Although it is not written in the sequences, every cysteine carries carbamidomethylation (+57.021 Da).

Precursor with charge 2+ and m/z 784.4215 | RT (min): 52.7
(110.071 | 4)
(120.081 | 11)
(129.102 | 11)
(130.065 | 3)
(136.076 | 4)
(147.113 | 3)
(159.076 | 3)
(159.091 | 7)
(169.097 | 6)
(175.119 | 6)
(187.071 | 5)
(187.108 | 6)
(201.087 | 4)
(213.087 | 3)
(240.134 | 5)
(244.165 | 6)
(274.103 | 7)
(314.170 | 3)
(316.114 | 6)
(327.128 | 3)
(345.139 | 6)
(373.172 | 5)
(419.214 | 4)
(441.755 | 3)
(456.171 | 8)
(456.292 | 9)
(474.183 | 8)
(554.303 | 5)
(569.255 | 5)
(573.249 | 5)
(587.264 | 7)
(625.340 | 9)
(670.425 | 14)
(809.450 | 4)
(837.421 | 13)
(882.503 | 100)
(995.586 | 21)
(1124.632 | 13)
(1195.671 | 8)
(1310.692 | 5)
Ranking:
1. VSADAELPDTLPAIR [high, 99%]
Mods: none | Precursor error: +2.0 ppm | Explained intensity: 70% | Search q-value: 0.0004 | Protein: ESX-3 secretion system protein EccE3 (eccE3, P9WJE4) | Position in protein: 214-228 | Protein's organism: Mycobacterium tuberculosis | Order taken from the database: V1-S2, P8-D9, T10-L11, P12-I14
Matched peaks: 175.119 y1; 456.292 y4; 670.425 y6; 882.503 y8; 441.755 y8^2; 995.586 y9; 1124.632 y10; 1195.671 y11; 1310.692 y12; 187.108 b2; 373.172 b4; 573.249 b6; 554.303 y10-NH3^2; 169.097 b2-H2O; 240.134 b3-H2O; 159.076 SA internal; 187.071 AD internal; 201.087 AE internal; 213.087 PD internal; 274.103 SAD internal; 314.170 AEL internal; 316.114 DAE internal; 345.139 SADA internal

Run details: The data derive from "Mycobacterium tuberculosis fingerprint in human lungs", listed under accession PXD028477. Organisms in this study: Homo sapiens and Mycobacterium tuberculosis H37Rv. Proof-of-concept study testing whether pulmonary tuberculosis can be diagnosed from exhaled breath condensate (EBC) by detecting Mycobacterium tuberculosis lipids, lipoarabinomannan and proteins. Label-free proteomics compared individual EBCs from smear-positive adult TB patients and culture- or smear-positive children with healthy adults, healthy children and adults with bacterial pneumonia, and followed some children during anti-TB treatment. Recorded for this sample: material: exhaled breath condensate; extract: total protein, trypsin digest. Cleavage enzyme: trypsin. Acquired on Q Exactive HF-X.